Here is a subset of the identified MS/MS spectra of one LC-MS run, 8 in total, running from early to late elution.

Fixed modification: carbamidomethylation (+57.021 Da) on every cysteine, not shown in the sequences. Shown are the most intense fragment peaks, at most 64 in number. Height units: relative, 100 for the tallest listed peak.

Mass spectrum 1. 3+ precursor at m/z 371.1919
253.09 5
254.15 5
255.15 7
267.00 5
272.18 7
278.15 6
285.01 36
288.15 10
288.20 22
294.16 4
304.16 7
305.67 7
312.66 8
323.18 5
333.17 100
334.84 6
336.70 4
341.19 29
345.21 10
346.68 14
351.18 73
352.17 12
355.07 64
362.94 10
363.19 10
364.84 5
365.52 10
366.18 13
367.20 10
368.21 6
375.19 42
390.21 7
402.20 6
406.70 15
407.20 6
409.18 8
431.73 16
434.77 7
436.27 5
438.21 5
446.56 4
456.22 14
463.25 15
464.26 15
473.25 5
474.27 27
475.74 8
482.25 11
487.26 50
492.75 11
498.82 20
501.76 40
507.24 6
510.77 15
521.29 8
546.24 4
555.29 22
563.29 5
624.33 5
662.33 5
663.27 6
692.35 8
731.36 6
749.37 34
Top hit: WLSTHPTNR
Match confidence: fairly high, 90%
Modifications: none | Stretches of unproven order: T7-R9
Ion assignments: 272.18 a2+, 312.66 y5++, 363.19 y6++, 365.52 p-NH3+++, 390.21 y3+, 406.70 y7++, 463.25 y8++, 487.26 y4+, 624.33 y5+

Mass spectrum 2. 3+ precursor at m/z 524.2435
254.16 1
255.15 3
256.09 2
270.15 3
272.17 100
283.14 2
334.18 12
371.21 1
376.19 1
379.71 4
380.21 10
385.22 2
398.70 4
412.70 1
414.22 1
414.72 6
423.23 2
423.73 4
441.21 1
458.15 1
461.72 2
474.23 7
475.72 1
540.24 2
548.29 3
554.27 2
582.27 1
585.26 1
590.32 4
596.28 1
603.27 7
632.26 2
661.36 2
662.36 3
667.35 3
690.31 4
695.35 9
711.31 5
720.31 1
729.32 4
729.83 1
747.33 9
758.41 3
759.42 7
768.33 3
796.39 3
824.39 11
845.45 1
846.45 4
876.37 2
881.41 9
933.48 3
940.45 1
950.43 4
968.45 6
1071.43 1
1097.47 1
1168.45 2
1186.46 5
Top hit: IDRYFEGSESDPR
Match confidence: high, 99%
Modifications: none | Stretches of unproven order: D2-R3, S10-D11, P12-R13
Ion assignments: 254.16 y2-H2O+, 255.15 y2-NH3+, 272.17 y2+, 385.22 b3+, 412.70 b6++, 441.21 b7++, 474.23 y4+, 475.72 b8-H2O++, 540.24 b9-H2O++, 548.29 b4+, 582.27 internal-DRYF, 585.26 y5-H2O+, 596.28 internal-RYFE, 603.27 y5+, 667.35 a5+, 690.31 y6+, 695.35 b5+, 720.31 y12-H2O++, 729.32 y12++, 747.33 y7+, 824.39 b6+, 876.37 y8+, 881.41 b7+, 940.45 a8+, 950.43 b8-H2O+, 968.45 b8+
Probable co-eluting peptide: LSSPATLNSR [z=2] - 376.19 y3+, 590.32 y5+, 661.36 y6+, 758.41 y7+, 845.45 y8+

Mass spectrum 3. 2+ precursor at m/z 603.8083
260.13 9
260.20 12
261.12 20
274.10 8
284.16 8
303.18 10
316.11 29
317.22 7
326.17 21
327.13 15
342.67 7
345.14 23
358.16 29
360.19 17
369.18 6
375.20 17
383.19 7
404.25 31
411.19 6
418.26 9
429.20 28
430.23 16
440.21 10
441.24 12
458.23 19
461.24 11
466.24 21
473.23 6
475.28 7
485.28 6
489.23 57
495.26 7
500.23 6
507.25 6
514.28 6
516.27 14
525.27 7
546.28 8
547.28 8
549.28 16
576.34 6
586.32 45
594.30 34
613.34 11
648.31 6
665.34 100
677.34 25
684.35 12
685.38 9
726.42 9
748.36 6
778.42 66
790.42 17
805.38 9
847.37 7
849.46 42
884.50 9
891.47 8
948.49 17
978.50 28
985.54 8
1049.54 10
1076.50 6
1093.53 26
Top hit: LDEALAQYQR
Match confidence: high, 99%
Modifications: none | Stretches of unproven order: Q9-R10
Ion assignments: 303.18 y2+, 316.11 internal-DEA, 358.16 b3+, 411.19 b4-H2O+, 429.20 b4+, 466.24 y3+, 594.30 y4+, 648.31 y5-NH3+, 665.34 y5+, 778.42 y6+, 849.46 y7+, 978.50 y8+, 1076.50 y9-NH3+, 1093.53 y9+
Probable co-eluting peptide: SATGTLQQVM[Oxidation]R [z=2] - 260.13 b3+, 549.28 y4+, 677.34 y5+, 790.42 y6+, 891.47 y7+, 948.49 y8+, 1049.54 y9+

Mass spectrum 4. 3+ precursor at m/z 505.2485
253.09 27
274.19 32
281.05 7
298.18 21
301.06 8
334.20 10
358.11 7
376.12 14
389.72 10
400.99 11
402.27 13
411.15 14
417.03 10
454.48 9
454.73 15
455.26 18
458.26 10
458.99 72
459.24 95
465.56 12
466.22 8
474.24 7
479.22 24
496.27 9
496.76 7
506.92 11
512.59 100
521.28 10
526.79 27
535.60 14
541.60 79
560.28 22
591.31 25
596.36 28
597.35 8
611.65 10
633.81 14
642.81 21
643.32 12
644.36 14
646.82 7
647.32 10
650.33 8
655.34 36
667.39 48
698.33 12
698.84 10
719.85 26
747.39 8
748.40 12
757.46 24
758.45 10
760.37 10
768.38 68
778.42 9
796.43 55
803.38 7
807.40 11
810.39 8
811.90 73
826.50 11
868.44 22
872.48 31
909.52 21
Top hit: TQEDMLEAGHAALK
Match confidence: fairly high, 90%
Modifications: none | Stretches of unproven order: T1-Q2, E3-M5, G9-H10, A11-K14
Ion assignments: 334.20 y7++, 389.72 y8-H2O++, 402.27 y4+, 455.26 y9++, 596.36 y6+, 633.81 y12-H2O++, 642.81 y12++, 667.39 y7+, 698.33 y13-NH3++, 778.42 y8-H2O+, 796.43 y8+, 909.52 y9+

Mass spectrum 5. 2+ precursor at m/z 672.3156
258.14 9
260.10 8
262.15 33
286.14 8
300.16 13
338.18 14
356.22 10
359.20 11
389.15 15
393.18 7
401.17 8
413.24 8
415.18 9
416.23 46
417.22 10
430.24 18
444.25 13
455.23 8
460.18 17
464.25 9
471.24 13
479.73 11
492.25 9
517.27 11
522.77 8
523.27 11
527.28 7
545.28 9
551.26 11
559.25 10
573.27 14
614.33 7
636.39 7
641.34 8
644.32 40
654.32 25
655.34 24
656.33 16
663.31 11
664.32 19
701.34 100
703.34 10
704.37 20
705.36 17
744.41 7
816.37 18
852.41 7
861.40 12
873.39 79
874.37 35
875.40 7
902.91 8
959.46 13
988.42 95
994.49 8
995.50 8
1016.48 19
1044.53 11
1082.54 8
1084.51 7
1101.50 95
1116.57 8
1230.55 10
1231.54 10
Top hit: LELDGDGPMGPSR
Match confidence: high, 99%
Modifications: none | Stretches of unproven order: P8-M9, S12-R13
Ion assignments: 262.15 y2+, 286.14 internal-LDG, 356.22 b3+, 359.20 y3+, 416.23 y4+, 471.24 b4+, 551.26 y11++, 644.32 y6+, 663.31 p-H2O++, 701.34 y7+, 816.37 y8+, 873.39 y9+, 988.42 y10+, 1101.50 y11+, 1230.55 y12+

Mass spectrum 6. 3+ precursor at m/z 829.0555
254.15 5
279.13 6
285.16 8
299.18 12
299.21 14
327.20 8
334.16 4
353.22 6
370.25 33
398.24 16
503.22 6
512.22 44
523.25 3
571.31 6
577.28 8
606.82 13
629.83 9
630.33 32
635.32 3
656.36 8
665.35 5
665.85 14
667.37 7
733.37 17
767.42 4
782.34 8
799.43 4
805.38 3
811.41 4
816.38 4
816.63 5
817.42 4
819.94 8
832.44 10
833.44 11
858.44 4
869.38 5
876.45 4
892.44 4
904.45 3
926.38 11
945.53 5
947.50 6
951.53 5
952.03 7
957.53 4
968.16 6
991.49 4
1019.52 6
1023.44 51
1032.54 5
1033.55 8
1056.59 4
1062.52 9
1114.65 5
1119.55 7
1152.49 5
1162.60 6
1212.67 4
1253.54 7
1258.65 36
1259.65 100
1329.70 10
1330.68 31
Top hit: LATGEYLGAWGLTEPGSGSDASSMK
Match confidence: fairly high, 90%
Modifications: none | Stretches of unproven order: L1-A9, G18-D20, A21-K25
Ion assignments: 503.22 y11-H2O++, 512.22 y11++, 523.25 y5+, 782.34 y8+, 858.44 b9-H2O+, 869.38 y9+, 876.45 b9+, 926.38 y10+, 1023.44 y11+, 1062.52 b10+, 1119.55 b11+, 1152.49 y12+, 1253.54 y13+
Probable co-eluting peptide: GLGVAPESLVGVCLER [z=2] - 327.20 b4+, 398.24 b5+, 577.28 y4+, 733.37 y6+, 832.44 y7+, 945.53 y8+, 1258.65 y11+

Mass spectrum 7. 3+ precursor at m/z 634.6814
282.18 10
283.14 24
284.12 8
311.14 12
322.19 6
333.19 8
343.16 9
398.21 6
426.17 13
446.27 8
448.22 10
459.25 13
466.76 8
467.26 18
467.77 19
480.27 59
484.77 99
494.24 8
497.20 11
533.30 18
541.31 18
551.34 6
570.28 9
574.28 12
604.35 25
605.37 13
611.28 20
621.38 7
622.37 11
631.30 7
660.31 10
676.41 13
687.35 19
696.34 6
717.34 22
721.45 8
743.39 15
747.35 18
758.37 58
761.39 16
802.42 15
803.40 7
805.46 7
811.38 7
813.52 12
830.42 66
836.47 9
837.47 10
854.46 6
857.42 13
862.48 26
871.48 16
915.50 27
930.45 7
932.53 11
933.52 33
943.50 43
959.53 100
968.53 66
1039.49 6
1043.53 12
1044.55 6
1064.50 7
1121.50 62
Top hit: RYGPADGLIPGEAAVFLR
Match confidence: fairly high, 90%
Modifications: none | Stretches of unproven order: R1-D6, A14-R18
Ion assignments: 284.12 internal-PAD, 480.27 y9++, 605.37 y5+, 660.31 b6+, 676.41 y6+, 717.34 b7+, 802.42 a8+, 805.46 y7+, 830.42 b8+, 862.48 y8+, 915.50 a9+, 943.50 b9+, 959.53 y9+
Probable co-eluting peptide: FHLYTVPGQVFYDASR [z=3] - 333.19 y3+, 448.22 y4+, 611.28 y5+, 857.42 y7+, 1043.53 b9+

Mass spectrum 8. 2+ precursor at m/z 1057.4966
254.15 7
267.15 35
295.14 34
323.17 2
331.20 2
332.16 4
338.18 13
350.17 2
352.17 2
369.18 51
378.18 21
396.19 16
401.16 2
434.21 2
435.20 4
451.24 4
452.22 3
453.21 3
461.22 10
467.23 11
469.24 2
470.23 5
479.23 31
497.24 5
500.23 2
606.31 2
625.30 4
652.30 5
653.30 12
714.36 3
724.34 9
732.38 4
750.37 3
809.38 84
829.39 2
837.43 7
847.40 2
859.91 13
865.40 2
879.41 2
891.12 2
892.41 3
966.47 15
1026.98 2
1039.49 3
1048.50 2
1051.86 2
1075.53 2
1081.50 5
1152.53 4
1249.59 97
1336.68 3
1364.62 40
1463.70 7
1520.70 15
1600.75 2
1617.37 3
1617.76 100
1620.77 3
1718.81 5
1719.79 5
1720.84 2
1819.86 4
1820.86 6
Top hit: FFTTPGVDPADELAWEYR
Match confidence: high, 99%
Modifications: none | Stretches of unproven order: Y17-R18
Ion assignments: 254.15 internal-PGV, 267.15 a2+, 295.14 b2+, 332.16 internal-FTT-H2O, 338.18 y2+, 350.17 internal-FTT, 369.18 internal-PGVD, 378.18 b3-H2O+, 396.19 b3+, 467.23 y3+, 469.24 a4+, 479.23 b4-H2O+, 497.24 b4+, 625.30 y10++, 653.30 y4+, 724.34 y5+, 732.38 b7-H2O+, 809.38 y14++, 837.43 y6+, 847.40 b8-H2O+, 859.91 y15++, 865.40 b8+, 966.47 y7+, 1048.50 p-H2O++, 1081.50 y8+, 1152.53 y9+, 1249.59 y10+, 1364.62 y11+, 1463.70 y12+, 1520.70 y13+, 1617.76 y14+, 1718.81 y15+, 1819.86 y16+, 1820.86 y16+ M+1

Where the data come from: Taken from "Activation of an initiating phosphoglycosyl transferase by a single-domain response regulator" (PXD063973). The sample under study is from Myxococcus xanthus DK 1622. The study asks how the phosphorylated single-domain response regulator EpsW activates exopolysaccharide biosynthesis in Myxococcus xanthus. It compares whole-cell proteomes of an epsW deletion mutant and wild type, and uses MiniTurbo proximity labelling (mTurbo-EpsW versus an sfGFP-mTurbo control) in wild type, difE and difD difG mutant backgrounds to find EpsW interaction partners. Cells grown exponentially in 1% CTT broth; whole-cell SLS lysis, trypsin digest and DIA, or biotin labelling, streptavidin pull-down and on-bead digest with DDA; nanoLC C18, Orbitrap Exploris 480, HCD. Conditions of this sample: strain: DK1622 background; material: cells. Peptides were generated by digestion with trypsin. Fragment spectra were generated by HCD and measured on Orbitrap Exploris 480.